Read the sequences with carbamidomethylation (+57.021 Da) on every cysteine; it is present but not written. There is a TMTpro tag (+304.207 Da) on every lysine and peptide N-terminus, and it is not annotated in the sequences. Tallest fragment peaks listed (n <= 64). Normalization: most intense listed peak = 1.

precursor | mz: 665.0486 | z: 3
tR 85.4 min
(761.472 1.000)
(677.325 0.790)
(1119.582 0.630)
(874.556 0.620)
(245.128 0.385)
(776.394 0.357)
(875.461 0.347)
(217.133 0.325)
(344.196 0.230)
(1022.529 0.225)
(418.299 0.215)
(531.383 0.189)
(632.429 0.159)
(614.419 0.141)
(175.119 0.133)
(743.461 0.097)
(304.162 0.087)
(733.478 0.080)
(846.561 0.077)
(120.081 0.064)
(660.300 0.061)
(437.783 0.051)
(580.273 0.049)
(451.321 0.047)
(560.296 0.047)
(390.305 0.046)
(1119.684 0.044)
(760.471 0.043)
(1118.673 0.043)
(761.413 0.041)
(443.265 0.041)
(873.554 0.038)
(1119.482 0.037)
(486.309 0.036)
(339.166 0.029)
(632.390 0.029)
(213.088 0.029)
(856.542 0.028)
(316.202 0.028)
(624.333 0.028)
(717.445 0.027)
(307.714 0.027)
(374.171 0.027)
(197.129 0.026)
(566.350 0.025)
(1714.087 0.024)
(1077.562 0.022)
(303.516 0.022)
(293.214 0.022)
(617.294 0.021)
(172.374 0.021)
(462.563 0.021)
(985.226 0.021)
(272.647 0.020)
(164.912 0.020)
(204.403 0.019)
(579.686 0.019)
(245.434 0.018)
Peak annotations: 175.12: y1 +R, 304.16: y2 +E, 580.27: y4 +FE, 677.33: y5 +P, 339.17: y5 2+, 776.39: y6 +V, 875.46: y7 +V, 1022.53: y8 +F, 1119.58: y9 +P, 560.30: y9 2+, 418.30: b1 +I, 531.38: b2 +L, 632.43: b3 +T, 761.47: b4 +E, 874.56: b5 +L, 1118.67: b7 +PF, 660.30: y5-NH3, 614.42: b3-H2O, 743.46: b4-H2O, 856.54: b5-H2O, 390.31: a1, 733.48: a4, 846.56: a5, 197.13: internal-VP, 217.13: internal-PF-CO, 245.13: internal-PF, 344.20: internal-PFV, 374.17: internal-PFE, 443.27: internal-PFVV, 120.08: Imm-F, 1119.68: b7 13C
Rank 1: ILTELPFVVPFEER
ID confidence: almost certain
Modifications: only the fixed ones | Formula: C89[13C]7H150N18[15N]2O25 | Calculated monoisotopic mass: 1992.1257 Da | Backbone bonds with an ion: 12 of 13 | Source protein: Ubiquitin-protein ligase E3C (Ube3c, Q80U95) | Residues: 685-698 | Order not shown by the fragments: F11-E12

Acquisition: organism=Mus musculus. Conditions of this sample: extract: streptavidin-enriched biotinylated proteins; fraction: fraction 8. The protease here was trypsin. Spectra were acquired by HCD fragmentation.